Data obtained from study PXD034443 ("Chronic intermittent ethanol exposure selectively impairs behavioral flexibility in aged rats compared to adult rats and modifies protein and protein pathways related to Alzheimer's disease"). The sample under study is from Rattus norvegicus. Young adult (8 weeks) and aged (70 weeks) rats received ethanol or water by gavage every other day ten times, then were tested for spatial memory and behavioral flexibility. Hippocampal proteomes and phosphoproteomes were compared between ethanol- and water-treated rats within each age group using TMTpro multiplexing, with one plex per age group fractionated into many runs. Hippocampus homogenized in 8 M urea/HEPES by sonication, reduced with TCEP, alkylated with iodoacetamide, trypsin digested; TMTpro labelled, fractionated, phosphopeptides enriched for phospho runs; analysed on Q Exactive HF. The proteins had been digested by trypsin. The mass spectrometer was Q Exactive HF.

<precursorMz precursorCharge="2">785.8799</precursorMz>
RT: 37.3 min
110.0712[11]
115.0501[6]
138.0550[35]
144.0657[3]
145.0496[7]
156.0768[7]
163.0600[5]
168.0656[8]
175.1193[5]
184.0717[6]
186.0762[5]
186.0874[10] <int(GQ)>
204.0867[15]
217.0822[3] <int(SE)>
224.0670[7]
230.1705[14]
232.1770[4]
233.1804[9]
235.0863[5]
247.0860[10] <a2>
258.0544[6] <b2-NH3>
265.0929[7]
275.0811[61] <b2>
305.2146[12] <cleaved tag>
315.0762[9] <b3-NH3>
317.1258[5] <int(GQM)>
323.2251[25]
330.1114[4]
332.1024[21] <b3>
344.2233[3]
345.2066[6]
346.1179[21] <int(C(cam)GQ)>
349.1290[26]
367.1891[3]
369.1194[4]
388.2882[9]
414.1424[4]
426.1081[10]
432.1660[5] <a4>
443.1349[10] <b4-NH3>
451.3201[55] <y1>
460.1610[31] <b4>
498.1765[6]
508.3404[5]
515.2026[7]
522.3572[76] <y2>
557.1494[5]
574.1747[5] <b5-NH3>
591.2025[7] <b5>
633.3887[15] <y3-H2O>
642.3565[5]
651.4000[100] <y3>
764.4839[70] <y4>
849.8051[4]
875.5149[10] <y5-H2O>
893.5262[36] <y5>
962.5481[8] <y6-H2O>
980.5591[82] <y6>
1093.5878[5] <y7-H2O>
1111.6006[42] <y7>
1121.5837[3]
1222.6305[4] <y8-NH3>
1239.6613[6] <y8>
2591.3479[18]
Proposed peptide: NC(cam)GQMSEIEAK(tmtpro) 0.99
Theoretical neutral mass: 1569.7452 Da
Error: +0.1 ppm
Share of listed intensity explained: 70%
Backbone bonds with an ion: 9 of 10
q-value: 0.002
Species: Rattus norvegicus
Order taken from the database: N1-C2